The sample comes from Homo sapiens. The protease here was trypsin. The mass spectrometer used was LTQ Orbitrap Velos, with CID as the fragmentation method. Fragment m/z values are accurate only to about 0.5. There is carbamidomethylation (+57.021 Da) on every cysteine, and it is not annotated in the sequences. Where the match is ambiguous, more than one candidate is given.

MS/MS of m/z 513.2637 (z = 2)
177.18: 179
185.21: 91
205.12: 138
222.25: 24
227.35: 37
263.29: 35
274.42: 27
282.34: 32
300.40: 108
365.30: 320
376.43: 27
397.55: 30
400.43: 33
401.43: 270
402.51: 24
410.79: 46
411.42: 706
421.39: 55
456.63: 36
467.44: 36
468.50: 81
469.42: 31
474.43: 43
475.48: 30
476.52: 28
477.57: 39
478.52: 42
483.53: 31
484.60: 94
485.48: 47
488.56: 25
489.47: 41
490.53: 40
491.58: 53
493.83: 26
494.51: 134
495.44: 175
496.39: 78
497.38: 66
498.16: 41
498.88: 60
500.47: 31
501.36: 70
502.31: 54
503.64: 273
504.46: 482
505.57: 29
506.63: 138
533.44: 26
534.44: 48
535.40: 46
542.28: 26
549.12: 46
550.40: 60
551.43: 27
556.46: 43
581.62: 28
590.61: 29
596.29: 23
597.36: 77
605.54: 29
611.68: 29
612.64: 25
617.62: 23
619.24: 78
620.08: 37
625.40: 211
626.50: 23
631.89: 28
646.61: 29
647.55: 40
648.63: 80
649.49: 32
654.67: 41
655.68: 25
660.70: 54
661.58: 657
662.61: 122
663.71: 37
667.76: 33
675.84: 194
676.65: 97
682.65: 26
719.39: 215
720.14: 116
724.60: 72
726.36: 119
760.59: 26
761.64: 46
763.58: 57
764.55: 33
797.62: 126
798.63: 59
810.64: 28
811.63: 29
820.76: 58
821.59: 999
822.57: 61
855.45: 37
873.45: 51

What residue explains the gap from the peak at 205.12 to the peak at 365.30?
Here the gap is 160.18, a match for cysteine (C) with carbamidomethylation with its residue mass of 160.03.

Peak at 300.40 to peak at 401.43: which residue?
It works out to 101.03, which fits threonine (T) (residue mass 101.05).

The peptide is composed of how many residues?
The peptide has 8 residues.

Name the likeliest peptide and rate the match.
GFCFITFK(+6) [confident, 99%]

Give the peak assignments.
a2 at 177.18, b2 at 205.12, y2-H2O at 282.34, y2 at 300.40, b3 at 365.30, y3 at 401.43, y3 isotope at 402.51, y6 2+ at 411.42, p-H2O 2+ at 504.46, b5 at 625.40, b5 isotope at 626.50, y5 at 661.58, y5 isotope at 662.61, b6 at 726.36, y6 at 821.59, y6 isotope at 822.57, b7 at 873.45

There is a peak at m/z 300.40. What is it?
The m/z 300.40 peak is y2, meaning the last 2 residues (FK), charge 1+.

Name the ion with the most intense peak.
m/z 821.59, ion y6, the last 6 residues (CFITFK), charge 1+.

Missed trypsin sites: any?
No missed sites.

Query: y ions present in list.
y2, y3, y5 and y6.